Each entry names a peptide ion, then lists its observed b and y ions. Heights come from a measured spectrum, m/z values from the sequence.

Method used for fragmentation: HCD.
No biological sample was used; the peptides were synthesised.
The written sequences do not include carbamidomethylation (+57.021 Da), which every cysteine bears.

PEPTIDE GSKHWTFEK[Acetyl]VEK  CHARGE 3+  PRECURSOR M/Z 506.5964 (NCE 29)
145.06:9 = b2
147.11:38 = y1
205.61:6 = b4++
273.16:2 = b3
276.16:23 = y2
298.65:20 = b5++
349.17:38 = b6++
375.22:27 = y3
410.21:24 = b4
411.22:21 = y6++
422.71:14 = b7++
461.75:2 = y7++
487.23:11 = b8++
545.33:57 = y4
554.79:6 = y8++
572.28:42 = b9++
596.29:14 = b5
621.82:17 = b10++
623.32:20 = y9++
674.37:81 = y5
686.34:28 = b11++
687.36:15 = y10++
697.34:19 = b6
730.88:4 = y11++
821.44:100 = y6
844.41:5 = b7
922.49:34 = y7
973.45:2 = b8
1108.57:7 = y8
1143.56:4 = b9

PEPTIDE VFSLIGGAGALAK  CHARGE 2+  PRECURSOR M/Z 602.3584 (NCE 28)
147.11:2 = y1
218.15:4 = y2
247.14:26 = b2
331.23:3 = y3
334.18:22 = b3
379.23:4 = y9++
447.26:12 = b4
459.29:4 = y5
530.33:3 = y6
552.82:1 = y12++
560.34:5 = b5
587.35:16 = y7
644.37:100 = y8
757.46:51 = y9
870.54:12 = y10
957.57:55 = y11
1104.64:4 = y12

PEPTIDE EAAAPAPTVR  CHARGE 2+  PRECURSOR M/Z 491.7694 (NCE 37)
175.12:7 = y1
201.09:17 = b2
272.12:15 = b3
274.19:1 = y2
320.69:7 = y6++
375.24:1 = y3
472.29:27 = y4
543.32:10 = y5
640.38:100 = y6
711.41:12 = y7
782.45:12 = y8

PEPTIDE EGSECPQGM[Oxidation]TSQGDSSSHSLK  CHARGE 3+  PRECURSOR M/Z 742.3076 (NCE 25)
274.10:2 = b3
347.23:2 = y3
373.20:1 = y7++
403.15:2 = b4
459.22:2 = y9++
523.25:2 = y10++
563.18:6 = b5
566.77:2 = y11++
617.29:5 = y12++
658.35:1 = y6
690.81:2 = y13++
719.32:16 = y14++
745.38:4 = y7
783.35:4 = y15++
788.29:2 = b7
831.87:100 = y16++
860.41:2 = y8
911.89:20 = y17++
917.43:10 = y9
976.41:4 = y18++
1019.93:2 = y19++
1045.49:4 = y10
1132.52:2 = y11
1233.57:2 = y12

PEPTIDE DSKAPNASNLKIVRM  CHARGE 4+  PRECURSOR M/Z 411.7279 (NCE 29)
150.06:64 = y1
203.07:7 = b2
259.66:2 = y4++
306.16:12 = y2
307.15:7 = b6++
323.71:7 = y5++
331.16:8 = b3
380.25:12 = y6++
402.20:55 = b4
405.23:29 = y3
414.90:22 = y11+++
437.27:33 = y7++
438.58:4 = y12+++
480.79:70 = y8++
481.28:54 = y13+++
498.95:2 = b14+++
499.25:9 = b5
510.29:24 = y14+++
516.31:100 = y9++
518.31:58 = y4
573.33:39 = y10++
621.85:67 = y11++
646.41:27 = y5
657.37:40 = y12++
759.49:11 = y6
873.53:5 = y7
960.57:3 = y8
1031.60:2 = y9

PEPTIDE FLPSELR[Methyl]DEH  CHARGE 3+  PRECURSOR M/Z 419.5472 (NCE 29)
156.08:30 = y1
261.16:11 = b2
285.12:11 = y2
342.18:5 = y5++
400.15:5 = y3
406.70:5 = y6++
450.21:35 = y7++
498.74:100 = y8++
570.26:4 = y4
683.35:12 = y5
812.39:15 = y6
899.42:42 = y7

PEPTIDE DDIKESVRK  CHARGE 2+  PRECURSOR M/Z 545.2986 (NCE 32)
147.11:6 = y1
231.06:13 = b2
373.73:37 = y6++
402.28:4 = y3
430.27:58 = y7++
472.24:11 = b4
487.79:19 = y8++
489.31:29 = y4
601.28:4 = b5
618.36:100 = y5
746.45:64 = y6
859.54:8 = y7

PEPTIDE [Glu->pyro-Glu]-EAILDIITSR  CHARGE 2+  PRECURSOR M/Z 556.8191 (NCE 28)
175.12:4 = y1
183.08:1 = b2
262.15:11 = y2
295.19:2 = y5++
296.16:29 = b3
363.20:53 = y3
409.24:25 = b4
465.78:1 = y8++
476.28:92 = y4
524.27:56 = b5
589.37:59 = y5
637.36:9 = b6
704.39:100 = y6
817.48:30 = y7